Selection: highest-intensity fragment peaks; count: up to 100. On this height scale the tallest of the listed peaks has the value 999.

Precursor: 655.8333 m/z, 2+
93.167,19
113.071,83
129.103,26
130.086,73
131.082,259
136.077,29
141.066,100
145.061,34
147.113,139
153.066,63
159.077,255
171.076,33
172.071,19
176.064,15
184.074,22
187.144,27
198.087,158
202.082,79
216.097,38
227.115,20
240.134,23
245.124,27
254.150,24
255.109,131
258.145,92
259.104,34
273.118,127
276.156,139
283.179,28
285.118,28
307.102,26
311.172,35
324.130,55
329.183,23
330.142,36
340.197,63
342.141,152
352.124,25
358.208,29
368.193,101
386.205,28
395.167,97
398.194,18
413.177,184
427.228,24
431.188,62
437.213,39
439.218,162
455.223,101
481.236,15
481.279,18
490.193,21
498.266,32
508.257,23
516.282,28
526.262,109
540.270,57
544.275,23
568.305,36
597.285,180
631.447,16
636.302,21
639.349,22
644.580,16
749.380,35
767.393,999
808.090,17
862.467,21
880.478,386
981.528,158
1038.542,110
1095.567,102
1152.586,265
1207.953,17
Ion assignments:
129.10: y1-H2O
130.09: y1-NH3
131.08: a2
136.08: Y immonium
141.07: b2-H2O
145.06: SG internal
147.11: y1
159.08: b2
172.07: GGG internal
184.07: SGG-H2O internal
198.09: b3-H2O
202.08: SGG internal
216.10: b3
245.12: a4
255.11: b4-H2O
258.15: y2-H2O
259.10: SGGG internal
273.12: b4
276.16: y2
329.18: GGTI internal
330.14: b5
413.18: b6-H2O
431.19: b6
439.22: y3
526.26: b7-H2O
540.27: y4
544.28: b7
597.29: y5
636.30: y6-H2O
639.35: b8-H2O
749.38: y7-H2O
767.39: y7
862.47: y8-H2O
880.48: y8
981.53: y9
1038.54: y10
1095.57: y11
1152.59: y12
Proposed peptide: ASGGGTILGGTYEK, probability 99%
Elemental formula: C56H91N15O21 | Precursor mass error: +0.5 ppm | Precursor neutral mass: 1309.652 Da

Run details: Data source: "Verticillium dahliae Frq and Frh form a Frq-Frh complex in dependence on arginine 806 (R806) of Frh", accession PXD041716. Source species: Verticillium dahliae JR2. Experimental condition: strain: JR2; material: mycelium; medium: simulated xylem medium; time: 2 days; extract: GFP pull-down eluate. The digestion used trypsin. Instrument used: Q Exactive HF. Fragments with a clear isotope pattern were recalculated as singly charged ions.